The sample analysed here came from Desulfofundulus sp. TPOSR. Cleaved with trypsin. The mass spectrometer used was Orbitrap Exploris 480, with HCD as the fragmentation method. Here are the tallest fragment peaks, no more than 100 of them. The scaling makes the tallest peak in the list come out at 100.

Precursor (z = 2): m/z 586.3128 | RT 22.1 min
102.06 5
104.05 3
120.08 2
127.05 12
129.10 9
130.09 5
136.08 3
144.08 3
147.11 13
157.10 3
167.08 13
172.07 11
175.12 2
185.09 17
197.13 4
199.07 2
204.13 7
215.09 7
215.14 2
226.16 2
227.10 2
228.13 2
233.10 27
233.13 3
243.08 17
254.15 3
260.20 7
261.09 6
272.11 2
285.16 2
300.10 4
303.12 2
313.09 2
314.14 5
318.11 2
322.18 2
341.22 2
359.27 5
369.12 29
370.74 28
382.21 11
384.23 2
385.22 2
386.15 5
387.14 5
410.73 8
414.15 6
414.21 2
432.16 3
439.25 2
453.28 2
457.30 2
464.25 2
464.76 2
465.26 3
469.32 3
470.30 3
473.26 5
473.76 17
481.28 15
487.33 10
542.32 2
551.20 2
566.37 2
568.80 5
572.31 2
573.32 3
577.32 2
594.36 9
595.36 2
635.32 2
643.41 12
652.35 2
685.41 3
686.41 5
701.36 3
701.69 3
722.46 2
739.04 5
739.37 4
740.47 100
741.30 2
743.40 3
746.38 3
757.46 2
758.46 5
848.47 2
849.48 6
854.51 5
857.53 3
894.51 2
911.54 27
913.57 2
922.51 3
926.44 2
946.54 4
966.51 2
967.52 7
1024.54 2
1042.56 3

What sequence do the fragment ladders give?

Given a precursor m/z of 586.3128 and a charge of 2+, the neutral mass equals 1170.611 Da.

Starting from water plus a proton (19.018), the y series reads from the C-terminus:
y1 147.11: +128.09 = K
y2 260.20: +113.09 = L/I
y3 359.27: +99.07 = V
y4 487.33: +128.06 = Q
y6 643.41: +156.08 = tentatively G + V, order unknown
y7 740.47: +97.06 = P
y8 854.51: +114.04 = N
y9 911.54: +57.03 = G
From the last y ion to the whole peptide (MH+): 260.08 = tentatively E + M, order unknown

b ions, from the N-terminus, starting at a proton (1.007):
b2 261.09: +260.08 = tentatively E + M, order unknown
b3 318.11: +57.02 = G
b4 432.16: +114.05 = N

These steps get as far as {260.08}GNP{156.08}QVLK, leaving the gaps open. L is written for L/I.

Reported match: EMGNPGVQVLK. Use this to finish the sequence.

260.08 Da is EM, whose residues add up to 260.083.
156.08 Da is GV, whose residues add up to 156.090.
Whole peptide: calculated 1170.607 Da, measured 1170.611.

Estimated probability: 0.99
Assigned peaks:
- a1, 102.06
- immonium M, 104.05
- y1-H2O, 129.10
- y1-NH3, 130.09
- int. GN-CO, 144.08
- y1, 147.11
- int. GV, 157.10
- int. GN, 172.07
- int. VQ, 228.13
- a2, 233.10
- b2-H2O, 243.08
- int. PGV, 254.15
- y2, 260.20
- b2, 261.09
- int. GVQ, 285.16
- b3-H2O, 300.10
- int. MGN, 303.12
- b3, 318.11
- int. QVL, 341.22
- y3, 359.27
- y7 2+, 370.74
- int. PGVQ, 382.21
- int. GVQV, 384.23
- b4-H2O, 414.15
- b4, 432.16
- y4-H2O, 469.32
- y4-NH3, 470.30
- int. PGVQV, 481.28
- y4, 487.33
- int. PGVQVL, 594.36
- y6, 643.41
- y7, 740.47
- y8, 854.51
- y9-NH3, 894.51
- y9, 911.54